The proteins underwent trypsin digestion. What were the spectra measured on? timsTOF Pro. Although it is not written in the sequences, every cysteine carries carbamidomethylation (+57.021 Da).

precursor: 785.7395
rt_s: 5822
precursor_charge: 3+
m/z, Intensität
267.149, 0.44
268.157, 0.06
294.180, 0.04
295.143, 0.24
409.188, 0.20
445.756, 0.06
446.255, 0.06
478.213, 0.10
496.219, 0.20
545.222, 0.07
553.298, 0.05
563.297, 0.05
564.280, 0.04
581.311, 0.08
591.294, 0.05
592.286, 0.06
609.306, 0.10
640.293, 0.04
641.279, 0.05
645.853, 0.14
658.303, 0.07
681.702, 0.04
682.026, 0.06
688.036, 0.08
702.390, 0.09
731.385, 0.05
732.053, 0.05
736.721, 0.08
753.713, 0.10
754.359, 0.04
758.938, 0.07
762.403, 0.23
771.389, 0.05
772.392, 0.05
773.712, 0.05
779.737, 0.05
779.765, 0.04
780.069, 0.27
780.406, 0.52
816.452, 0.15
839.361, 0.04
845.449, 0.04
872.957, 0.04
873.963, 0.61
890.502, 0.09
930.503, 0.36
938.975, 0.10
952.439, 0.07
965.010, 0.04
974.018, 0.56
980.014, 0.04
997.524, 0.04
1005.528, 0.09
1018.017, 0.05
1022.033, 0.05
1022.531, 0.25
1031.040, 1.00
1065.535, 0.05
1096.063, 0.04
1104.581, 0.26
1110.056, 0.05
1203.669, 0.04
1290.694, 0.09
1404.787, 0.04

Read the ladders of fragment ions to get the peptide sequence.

Charge 3+ and m/z 785.7395 put the neutral mass of the precursor at 2354.197 Da.

y series, C-terminal end first, starting from the mass of water plus a proton (19.018):
y2 294.180: +275.162 = a gap (could be F + K, in either order)
y ion 762.403: +468.223 = an unassigned stretch
y ion 890.502: +128.099 = K
y ion 1005.528: +115.026 = D
y ion 1104.581: +99.053 = V
y ion 1203.669: +99.088 = V
y ion 1290.694: +87.025 = S
Final y -> MH+: 1064.51 = an unassigned stretch

b series | from N-terminus | start H+ (1.007):
b2 295.143: +294.136 = tentatively F + F
b3 409.188: +114.045 = N
b4 496.219: +87.031 = S
b5 609.306: +113.087 = L/I
b7 839.361: +230.055 = tentatively D + D
b8 952.439: +113.078 = L/I
b9 1065.535: +113.096 = L/I

So far the sequence reads [294.136]NSL[230.055]LLSVVDK[468.223][275.162], with masses in place of the unread parts. Read L as L or I.

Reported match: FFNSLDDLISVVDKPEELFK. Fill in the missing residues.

Gap 294.136 -> FF (294.137)
Gap 230.055 -> DD (230.054)
Gap 468.223 -> PEEL (468.222)
Gap 275.162 -> FK (275.163)
The whole peptide comes to 2354.205 Da, against 2354.197 measured.

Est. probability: 99%
Peaks accounted for: 267.149 is a2+ | 294.180 is y2+ | 295.143 is b2+ | 409.188 is b3+ | 445.756 is y7++ | 446.255 is y7++ isotope | 478.213 is b4-H2O+ | 496.219 is b4+ | 581.311 is a5+ | 591.294 is b5-H2O+ | 592.286 is b5-NH3+ | 609.306 is b5+ | 645.853 is y11++ | 702.390 is y12++ | 736.721 is y19+++ | 758.938 is y13++ | 762.403 is y6+ | 779.737 is precursor-H2O+++ | 780.069 is precursor-NH3+++ | 780.406 is precursor-NH3+++ isotope | 816.452 is y14++ | 839.361 is b7+ | 873.963 is y15++ | 890.502 is y7+ | 930.503 is y16++ | 952.439 is b8+ | 965.010 is y17-H2O++ | 974.018 is y17++ | 1005.528 is y8+ | 1022.033 is y18-H2O++ | 1022.531 is b18-H2O++ | 1031.040 is y18++ | 1065.535 is b9+ | 1096.063 is b19-H2O++ | 1104.581 is y9+ | 1203.669 is y10+ | 1290.694 is y11+